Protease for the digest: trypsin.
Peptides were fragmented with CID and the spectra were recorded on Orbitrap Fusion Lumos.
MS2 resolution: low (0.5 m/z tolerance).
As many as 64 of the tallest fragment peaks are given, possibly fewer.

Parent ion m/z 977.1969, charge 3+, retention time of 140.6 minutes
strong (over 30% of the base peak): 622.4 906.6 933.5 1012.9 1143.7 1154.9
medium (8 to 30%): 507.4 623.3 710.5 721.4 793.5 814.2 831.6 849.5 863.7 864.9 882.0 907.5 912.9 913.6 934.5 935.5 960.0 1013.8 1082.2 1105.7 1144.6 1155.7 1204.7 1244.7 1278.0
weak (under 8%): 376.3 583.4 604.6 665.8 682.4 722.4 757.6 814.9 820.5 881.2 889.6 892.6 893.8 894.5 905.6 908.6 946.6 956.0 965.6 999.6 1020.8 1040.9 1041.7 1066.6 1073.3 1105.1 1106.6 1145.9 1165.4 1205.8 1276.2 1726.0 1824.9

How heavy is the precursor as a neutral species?
2928.569 Da, where the mass equals 3 times (m/z − 1.00728).

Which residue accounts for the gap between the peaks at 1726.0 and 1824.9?
Spacing 98.9 -> valine (V), residue mass 99.1.

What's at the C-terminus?
K, lysine.

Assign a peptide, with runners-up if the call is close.
1. [TMT6plex]-TTDLC[Carbamidomethyl]IPLPSADLVVQAGQVDMK[TMT6plex] (confidence 0.99)

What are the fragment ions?
1012.9 (b17²⁺), 1154.9 (b20²⁺), 933.5 (b6), 906.6 (y6), 1143.7 (b8), 622.4 (y3), 863.7 (b14²⁺), 721.4 (y4), 507.4 (y2), 1144.6 (b8 13C), 1278.0 (b22²⁺), 1105.7 (y8), 907.5 (y6 13C), 814.2 (b13²⁺), 934.5 (b6 13C), 849.5 (y5), 1204.7 (y9), 912.9 (b15²⁺), 623.3 (y3 13C), 722.4 (y4 13C), 1205.8 (y9 13C), 376.3 (y1), 1106.6 (y8 13C), 1105.1 (b19²⁺), 820.5 (b5), 1726.0 (b14), 1824.9 (b15), 905.6 (a6), 889.6 (y6-NH3)